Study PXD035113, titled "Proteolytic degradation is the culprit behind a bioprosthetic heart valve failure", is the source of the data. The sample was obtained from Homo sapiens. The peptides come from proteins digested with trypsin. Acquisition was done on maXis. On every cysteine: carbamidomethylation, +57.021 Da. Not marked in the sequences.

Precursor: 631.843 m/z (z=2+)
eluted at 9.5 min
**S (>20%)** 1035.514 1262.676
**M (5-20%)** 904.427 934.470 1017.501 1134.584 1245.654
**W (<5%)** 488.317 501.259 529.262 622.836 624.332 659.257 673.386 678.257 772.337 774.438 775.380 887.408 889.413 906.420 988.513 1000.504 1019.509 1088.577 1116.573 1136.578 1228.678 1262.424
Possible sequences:
* KVTCTNAELVK (confidence 99%)
Mods: only the fixed ones
Chemical formula: C53H95N15O18S
Calculated mass: 1261.6700 Da
Cleavages seen: 9 of 10
Source protein: Complement C5 (C5, P01031)
Location: 1603-1613
Protein's organism: Homo sapiens
Measured neutral mass: 1261.671 Da
Order taken from the database: N6-A7
Explained peaks: prec 1262.676; y9 1035.514; b9 1017.501; b8 904.427; y10 1134.584; y8 934.470; y7 774.438; b7 775.380; b10 1116.573; prec-H2O^2+ 622.836; a10 1088.577; y6 673.386